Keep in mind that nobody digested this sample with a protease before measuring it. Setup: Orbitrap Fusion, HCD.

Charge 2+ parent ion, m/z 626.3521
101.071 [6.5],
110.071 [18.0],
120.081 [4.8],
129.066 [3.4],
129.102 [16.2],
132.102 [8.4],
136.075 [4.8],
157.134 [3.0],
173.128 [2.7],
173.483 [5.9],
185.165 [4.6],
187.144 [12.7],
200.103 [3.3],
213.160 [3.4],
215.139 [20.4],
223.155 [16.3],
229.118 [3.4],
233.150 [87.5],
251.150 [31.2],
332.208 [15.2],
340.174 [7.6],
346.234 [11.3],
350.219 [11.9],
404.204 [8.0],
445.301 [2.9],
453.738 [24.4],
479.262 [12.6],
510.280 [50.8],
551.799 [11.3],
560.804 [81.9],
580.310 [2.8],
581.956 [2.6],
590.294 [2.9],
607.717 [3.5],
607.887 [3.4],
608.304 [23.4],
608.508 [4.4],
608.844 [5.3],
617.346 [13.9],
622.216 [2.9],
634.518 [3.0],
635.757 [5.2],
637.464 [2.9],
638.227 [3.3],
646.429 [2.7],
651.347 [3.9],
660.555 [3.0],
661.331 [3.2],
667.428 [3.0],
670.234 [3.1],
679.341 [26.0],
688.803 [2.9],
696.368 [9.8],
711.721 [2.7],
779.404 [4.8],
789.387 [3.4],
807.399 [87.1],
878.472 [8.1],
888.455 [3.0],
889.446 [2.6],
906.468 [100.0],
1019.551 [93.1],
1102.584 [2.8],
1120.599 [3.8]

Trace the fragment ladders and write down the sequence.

The precursor at m/z 626.3521, charge 2+, has a neutral mass of 1250.690 Da.

y-ion ladder, read starting at the C-terminus, from H2O plus a proton (19.018):
y1 132.102: +113.084 = L/I
y2 233.150: +101.048 = T
y3 346.234: +113.084 = L/I
y4 445.301: +99.067 = V
What remains between the final y ion and the whole peptide (MH+)? 806.40 = a gap that this step does not resolve

The b ions, taken from the N-terminus, build up from a proton (1.007):
b2 251.150: +250.143 = a gap, perhaps H + L/I
b3 350.219: +99.069 = V
b4 479.262: +129.043 = E
b5 608.304: +129.042 = E
b6 679.341: +71.037 = A
b7 807.399: +128.058 = Q
b8 906.468: +99.069 = V
b9 1019.551: +113.083 = L/I
b10 1120.599: +101.048 = T
Last b ion to whole peptide (MH+, less water): 113.09 = L/I

These singly charged ions give only part of the sequence: [250.143 Da]VEEAQVLTL. Mass does not tell L from I, so L stands for either.

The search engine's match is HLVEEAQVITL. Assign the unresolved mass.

HL accounts for the 250.143 gap (calc. 250.143).
Whole peptide: calculated 1250.687 Da, measured 1250.690.

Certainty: very high, 99%
Ions assigned:
* 101.071 = immonium Q
* 110.071 = immonium H
* 132.102 = y1
* 185.165 = int. LV-CO
* 200.103 = int. AQ
* 213.160 = int. LV
* 215.139 = y2-H2O
* 223.155 = a2
* 229.118 = int. VE
* 233.150 = y2
* 251.150 = b2
* 332.208 = b3-H2O
* 340.174 = b6 2+
* 346.234 = y3
* 350.219 = b3
* 404.204 = b7 2+
* 445.301 = y4
* 453.738 = b8 2+
* 479.262 = b4
* 510.280 = b9 2+
* 551.799 = b10-H2O 2+
* 560.804 = b10 2+
* 580.310 = a5
* 590.294 = b5-H2O
* 608.304 = b5
* 617.346 = prec-H2O 2+
* 651.347 = a6
* 661.331 = b6-H2O
* 679.341 = b6
* 779.404 = a7
* 789.387 = b7-H2O
* 807.399 = b7
* 878.472 = a8
* 888.455 = b8-H2O
* 889.446 = b8-NH3
* 906.468 = b8
* 1019.551 = b9
* 1102.584 = b10-H2O
* 1120.599 = b10